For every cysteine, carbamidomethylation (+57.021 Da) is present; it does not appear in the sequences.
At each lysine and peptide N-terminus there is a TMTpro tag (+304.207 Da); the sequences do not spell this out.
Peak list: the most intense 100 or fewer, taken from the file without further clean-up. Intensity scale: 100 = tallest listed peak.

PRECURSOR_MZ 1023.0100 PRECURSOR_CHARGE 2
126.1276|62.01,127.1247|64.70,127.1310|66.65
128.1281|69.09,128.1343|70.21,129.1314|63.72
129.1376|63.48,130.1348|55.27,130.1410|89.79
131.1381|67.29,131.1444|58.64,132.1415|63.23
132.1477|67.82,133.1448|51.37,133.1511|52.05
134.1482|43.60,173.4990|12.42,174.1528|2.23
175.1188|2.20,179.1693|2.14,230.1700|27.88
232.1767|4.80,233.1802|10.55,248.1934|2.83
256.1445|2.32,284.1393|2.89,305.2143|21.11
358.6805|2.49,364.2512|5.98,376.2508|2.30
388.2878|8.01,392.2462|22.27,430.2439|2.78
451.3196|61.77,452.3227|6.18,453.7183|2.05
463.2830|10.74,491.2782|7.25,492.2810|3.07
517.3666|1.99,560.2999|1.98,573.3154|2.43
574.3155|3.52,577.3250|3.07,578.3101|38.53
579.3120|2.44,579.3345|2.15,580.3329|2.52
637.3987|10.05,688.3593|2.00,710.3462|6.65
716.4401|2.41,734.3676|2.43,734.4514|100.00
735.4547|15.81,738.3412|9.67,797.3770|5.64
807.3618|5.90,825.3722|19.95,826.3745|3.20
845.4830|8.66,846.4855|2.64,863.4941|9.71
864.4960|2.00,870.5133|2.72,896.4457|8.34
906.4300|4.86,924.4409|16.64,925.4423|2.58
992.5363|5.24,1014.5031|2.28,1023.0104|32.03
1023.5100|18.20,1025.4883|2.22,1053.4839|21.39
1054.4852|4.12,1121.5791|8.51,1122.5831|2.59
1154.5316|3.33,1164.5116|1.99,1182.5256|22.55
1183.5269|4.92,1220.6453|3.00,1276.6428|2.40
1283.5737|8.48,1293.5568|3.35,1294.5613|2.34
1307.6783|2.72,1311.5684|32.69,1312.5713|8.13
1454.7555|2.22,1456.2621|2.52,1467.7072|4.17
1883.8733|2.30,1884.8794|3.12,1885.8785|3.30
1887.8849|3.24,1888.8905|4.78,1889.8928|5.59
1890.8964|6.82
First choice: SADCSVEEEPWK (confidence 99%)
Calculated mass: 2044.0069 Da | Precursor error: -0.7 ppm | Explained intensity: 91% | Bonds covered: 11 of 11 | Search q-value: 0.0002 | Observed mass: 2044.005 Da
Peak identities:
734.4514	y3
130.1410	reporter
128.1343	reporter
128.1281	reporter
132.1477	reporter
131.1381	reporter
127.1310	reporter
127.1247	reporter
129.1314	reporter
129.1376	reporter
132.1415	reporter
126.1276	reporter
451.3196	y1
131.1444	reporter
130.1348	reporter
133.1511	reporter
133.1448	reporter
134.1482	reporter
578.3101	b3
1311.5684	b9
1023.0104	prec^2
1182.5256	b8
392.2462	b1
1053.4839	b7
305.2143	whole tag
825.3722	b5
1023.5100	prec^2+i
924.4409	b6
735.4547	y3+i
463.2830	b2
637.3987	y2
863.4941	y4
738.3412	b4
845.4830	y4-H2O
1121.5791	y6
1283.5737	a9
896.4457	a6
1312.5713	b9+i
710.3462	a4
452.3227	y1+i
364.2512	a1
807.3618	b5-H2O
797.3770	a5
992.5363	y5
1183.5269	b8+i
906.4300	b6-H2O
1467.7072	y9
1054.4852	b7+i
1293.5568	b9-H2O
1154.5316	a8
826.3745	b5+i
1220.6453	y7
284.1393	internal PW
1307.6783	y8
846.4855	y4-H2O+i
1122.5831	y6+i
925.4423	b6+i
579.3120	b3+i
716.4401	y3-H2O
1294.5613	b9-H2O+i
256.1445	internal PW-CO
1025.4883	a7
864.4960	y4+i
1164.5116	b8-H2O
560.2999	b3-H2O

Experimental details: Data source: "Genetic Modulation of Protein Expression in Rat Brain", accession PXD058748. Sample from Rattus norvegicus. Conditions of this sample: material: whole brain. Digested with trypsin. Acquired on Orbitrap Fusion with HCD.